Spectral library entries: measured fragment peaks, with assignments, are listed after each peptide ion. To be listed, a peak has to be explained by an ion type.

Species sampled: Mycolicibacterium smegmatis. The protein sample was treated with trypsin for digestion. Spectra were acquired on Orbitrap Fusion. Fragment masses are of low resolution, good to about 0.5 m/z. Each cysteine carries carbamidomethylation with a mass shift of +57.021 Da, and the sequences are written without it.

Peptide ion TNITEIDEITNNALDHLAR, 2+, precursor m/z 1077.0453
175.14 54 y(1)
216.17 100 b(2)
228.14 13 y(2)-H2O
311.18 23 b(3)-H2O
329.18 41 b(3)
412.17 38 b(4)-H2O
430.13 18 b(4)
496.31 82 y(4)
559.42 36 b(5)
560.23 16 b(5)+i
611.45 28 y(5)
787.28 14 b(7)
1124.62 29 y(10)
1125.60 20 y(10)+i
1237.61 22 y(11)
1366.65 15 y(12)
ID confidence: firm

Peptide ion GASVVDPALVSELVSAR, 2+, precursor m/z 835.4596
129.08 29 b(2)
175.19 25 y(1)
198.15 33 b(3)-H2O
216.11 33 b(3)
297.19 61 b(4)-H2O
315.19 26 b(4)
333.13 18 y(3)
386.24 18 a(5)
545.43 15 y(5)
761.44 37 y(7)
762.42 16 y(7)+i
860.57 40 y(8)
861.52 19 y(8)+i
973.58 13 y(9)
1141.73 100 y(11)
1142.67 80 y(11)+i
1256.68 56 y(12)
1257.73 29 y(12)+i
1355.82 19 y(13)
ID confidence: firm

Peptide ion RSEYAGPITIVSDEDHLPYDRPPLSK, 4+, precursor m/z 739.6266
130.08 3 y(1)-NH3
136.10 5 immonium Y
147.11 4 y(1)
187.22 11 b(3)²⁺
234.20 4 y(2)
244.15 2 b(2)
332.85 11 b(6)²⁺
381.44 13 b(7)²⁺
437.93 7 b(8)²⁺
488.39 39 b(9)²⁺ or y(8)²⁺
541.31 10 y(5)
579.33 5 a(5)
607.38 12 b(5)
664.29 100 b(6)
665.30 39 b(6)+i
697.31 18 y(6)
874.55 12 b(8)
875.91 41 y(15)-H2O²⁺
885.10 31 y(15)²⁺
934.90 46 y(16)²⁺
975.55 21 y(8) or b(9)
991.09 16 y(17)²⁺ or b(18)²⁺
1041.83 27 y(18)²⁺
1072.61 58 y(9)
1073.57 43 y(9)+i
1185.75 4 y(10)
ID confidence: firm

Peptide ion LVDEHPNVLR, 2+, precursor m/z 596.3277
157.11 6 y(1)-H2O
175.15 32 y(1)
185.17 31 a(2)
288.14 10 y(2)
368.30 29 y(6)²⁺
490.42 11 y(8)²⁺
501.32 9 y(4)
539.99 25 y(9)²⁺
594.23 14 b(5)
598.43 100 y(5)
599.35 50 y(5)+i
735.55 15 y(6)
864.55 13 y(7)
979.58 17 y(8)
ID confidence: firm

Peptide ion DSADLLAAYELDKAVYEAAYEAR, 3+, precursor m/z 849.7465
136.03 56 immonium Y
157.17 12 y(1)-H2O
175.11 61 y(1)
185.10 43 b(2)-H2O
203.19 35 b(2)
228.17 13 y(2)-H2O
229.11 20 y(2)-NH3
246.14 66 y(2)
256.15 62 b(3)-H2O
274.21 29 b(3)
389.17 76 b(4)
484.22 31 b(5)-H2O
502.20 18 b(5)
521.22 16 y(4)-NH3
538.32 23 y(4)
609.29 33 y(5)
636.03 24 y(11)²⁺
680.36 46 y(6)
686.35 11 b(7)
791.37 18 y(7)-H2O
809.51 34 y(7)
810.47 16 y(7)+i
896.28 19 y(15)²⁺
967.36 51 y(17)²⁺
972.46 100 y(8)
973.40 55 y(8)+i
1071.58 49 y(9)
1072.54 24 y(9)+i
1138.07 13 y(20)²⁺
1142.59 70 y(10)
1143.49 34 y(10)+i
1270.74 24 y(11)
1271.60 12 y(11)+i
ID confidence: firm

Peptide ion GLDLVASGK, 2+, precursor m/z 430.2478
129.11 23 y(1)-H2O
143.05 100 a(2)
147.09 20 y(1)
171.09 28 b(2)
204.13 55 y(2)
286.17 20 b(3)
291.24 34 y(3)
362.23 26 y(4)
363.19 9 y(4)+i
461.31 18 y(5)
462.33 4 y(5)+i
574.32 11 y(6)
689.43 17 y(7)
690.45 6 y(7)+i
ID confidence: good